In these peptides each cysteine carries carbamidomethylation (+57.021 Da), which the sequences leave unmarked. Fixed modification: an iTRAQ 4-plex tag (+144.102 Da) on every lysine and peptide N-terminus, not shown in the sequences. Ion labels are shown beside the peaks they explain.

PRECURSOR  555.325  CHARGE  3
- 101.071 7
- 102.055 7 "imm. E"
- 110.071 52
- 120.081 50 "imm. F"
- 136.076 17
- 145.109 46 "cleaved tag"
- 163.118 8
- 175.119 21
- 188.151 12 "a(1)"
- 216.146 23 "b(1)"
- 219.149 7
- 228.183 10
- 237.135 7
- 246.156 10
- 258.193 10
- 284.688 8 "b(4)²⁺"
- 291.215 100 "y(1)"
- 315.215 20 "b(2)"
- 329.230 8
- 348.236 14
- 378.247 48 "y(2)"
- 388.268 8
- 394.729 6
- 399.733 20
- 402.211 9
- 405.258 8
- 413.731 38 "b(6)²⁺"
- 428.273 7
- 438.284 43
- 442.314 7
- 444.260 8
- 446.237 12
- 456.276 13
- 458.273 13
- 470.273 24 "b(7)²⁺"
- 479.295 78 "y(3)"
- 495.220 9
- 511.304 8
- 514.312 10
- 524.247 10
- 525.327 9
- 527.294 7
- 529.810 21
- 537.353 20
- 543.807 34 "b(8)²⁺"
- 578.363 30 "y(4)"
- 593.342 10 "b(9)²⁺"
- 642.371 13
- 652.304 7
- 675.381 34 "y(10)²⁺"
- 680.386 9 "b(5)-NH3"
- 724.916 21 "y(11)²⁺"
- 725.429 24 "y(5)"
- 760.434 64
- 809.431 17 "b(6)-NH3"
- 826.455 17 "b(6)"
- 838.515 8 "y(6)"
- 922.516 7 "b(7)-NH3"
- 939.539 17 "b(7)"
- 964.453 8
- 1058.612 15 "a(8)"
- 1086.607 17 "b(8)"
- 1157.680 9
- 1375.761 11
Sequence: AVPREELFVTSK, 0.99
Modifications: only the fixed ones | Elemental formula: C70[13C]6H126N18[15N]2O21 | Calculated mass: 1662.9548 Da | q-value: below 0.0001 | Residues the ladder does not order: P3-R4

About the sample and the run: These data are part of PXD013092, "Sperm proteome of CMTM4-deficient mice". The sample was taken from Mus musculus. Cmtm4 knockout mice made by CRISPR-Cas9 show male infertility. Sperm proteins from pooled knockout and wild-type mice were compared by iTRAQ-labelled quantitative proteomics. Conditions of this sample: material: sperm; itraq mix: Cmtm4 knockout and wild type. Digestion protease: trypsin. Instrument used: Q Exactive.